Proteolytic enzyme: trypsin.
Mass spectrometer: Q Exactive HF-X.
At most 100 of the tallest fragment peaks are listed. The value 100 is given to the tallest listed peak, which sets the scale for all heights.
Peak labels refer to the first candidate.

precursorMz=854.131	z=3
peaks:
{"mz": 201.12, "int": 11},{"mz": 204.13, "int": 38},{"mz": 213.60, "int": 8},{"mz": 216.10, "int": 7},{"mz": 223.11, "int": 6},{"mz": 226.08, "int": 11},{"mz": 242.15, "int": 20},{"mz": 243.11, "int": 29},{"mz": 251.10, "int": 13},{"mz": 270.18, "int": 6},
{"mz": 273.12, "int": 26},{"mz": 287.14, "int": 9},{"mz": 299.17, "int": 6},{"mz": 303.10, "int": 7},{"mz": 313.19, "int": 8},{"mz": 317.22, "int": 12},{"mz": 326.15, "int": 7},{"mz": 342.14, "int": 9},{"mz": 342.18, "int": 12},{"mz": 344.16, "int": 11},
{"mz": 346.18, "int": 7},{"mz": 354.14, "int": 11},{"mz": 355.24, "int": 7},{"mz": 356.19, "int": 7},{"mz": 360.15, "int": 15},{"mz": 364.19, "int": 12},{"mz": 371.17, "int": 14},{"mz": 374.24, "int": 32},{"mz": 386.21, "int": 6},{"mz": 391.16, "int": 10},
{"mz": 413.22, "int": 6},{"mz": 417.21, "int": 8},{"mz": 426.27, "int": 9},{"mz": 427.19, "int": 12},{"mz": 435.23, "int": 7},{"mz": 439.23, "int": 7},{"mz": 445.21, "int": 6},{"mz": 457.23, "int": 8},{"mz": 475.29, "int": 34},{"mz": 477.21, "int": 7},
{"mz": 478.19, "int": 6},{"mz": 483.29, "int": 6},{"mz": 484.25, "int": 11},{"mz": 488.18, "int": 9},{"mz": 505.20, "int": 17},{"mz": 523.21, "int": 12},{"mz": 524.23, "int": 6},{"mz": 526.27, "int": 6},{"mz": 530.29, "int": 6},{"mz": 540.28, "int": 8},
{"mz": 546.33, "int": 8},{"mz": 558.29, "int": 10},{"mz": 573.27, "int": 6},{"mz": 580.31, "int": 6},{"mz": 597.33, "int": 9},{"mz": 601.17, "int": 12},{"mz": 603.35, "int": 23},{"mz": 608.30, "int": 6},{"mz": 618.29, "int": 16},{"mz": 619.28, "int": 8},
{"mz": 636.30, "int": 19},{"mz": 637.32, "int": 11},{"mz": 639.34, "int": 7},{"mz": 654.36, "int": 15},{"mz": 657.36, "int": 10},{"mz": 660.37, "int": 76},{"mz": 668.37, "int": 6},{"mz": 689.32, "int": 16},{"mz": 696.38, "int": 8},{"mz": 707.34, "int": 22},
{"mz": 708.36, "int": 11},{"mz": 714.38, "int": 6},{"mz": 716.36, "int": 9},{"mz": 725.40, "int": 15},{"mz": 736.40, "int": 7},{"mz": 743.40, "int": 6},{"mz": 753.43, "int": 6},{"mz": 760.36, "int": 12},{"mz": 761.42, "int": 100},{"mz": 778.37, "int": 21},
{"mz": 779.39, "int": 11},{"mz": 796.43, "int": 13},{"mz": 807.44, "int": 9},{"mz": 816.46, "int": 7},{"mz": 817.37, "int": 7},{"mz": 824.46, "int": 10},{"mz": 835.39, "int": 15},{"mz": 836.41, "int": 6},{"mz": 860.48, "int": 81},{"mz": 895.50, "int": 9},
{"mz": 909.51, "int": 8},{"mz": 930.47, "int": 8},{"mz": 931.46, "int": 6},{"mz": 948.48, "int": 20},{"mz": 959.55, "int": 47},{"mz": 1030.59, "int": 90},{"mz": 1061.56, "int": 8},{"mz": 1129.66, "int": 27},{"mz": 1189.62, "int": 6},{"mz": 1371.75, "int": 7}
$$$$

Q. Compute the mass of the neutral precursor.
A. The m/z less the proton mass (1.00728), all multiplied by 3, is 2559.371 Da.

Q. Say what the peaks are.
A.
mz,ion
317.22,y3 +IGK
374.24,y4 +G
475.29,y5 +T
546.33,y6 +A
603.35,y7 +G
660.37,y8 +G
761.42,y9 +T
860.48,y10 +V
959.55,y11 +V
1030.59,y12 +A
1129.66,y13 +V
1371.75,y15 +NQ
273.12,b3 +SGQ
360.15,b4 +S
523.21,b5 +Y
636.30,b6 +L
707.34,b7 +A
778.37,b8 +A
835.39,b9 +G
948.48,b10 +L
1061.56,b11 +L
1189.62,b12 +Q
743.40,y9-H2O
342.14,b4-H2O
505.20,b5-H2O
618.29,b6-H2O
619.28,b6-NH3
689.32,b7-H2O
760.36,b8-H2O
817.37,b9-H2O
930.47,b10-H2O
931.46,b10-NH3
608.30,a6
216.10,int QS
242.15,int LQ
243.11,int QN
270.18,int VAV
299.17,int QVA
313.19,int LAAG
342.18,int NQV
364.19,int SYL
371.17,int QNQ
484.25,int LQNQ

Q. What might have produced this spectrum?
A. SGQSYLAAGLLQNQVAVVTGGATGIGK
Confidence: 99%

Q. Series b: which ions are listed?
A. b3, b4, b5, b6, b7, b8, b9, b10, b11 and b12.

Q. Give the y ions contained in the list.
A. y3, y4, y5, y6, y7, y8, y9, y10, y11, y12, y13 and y15.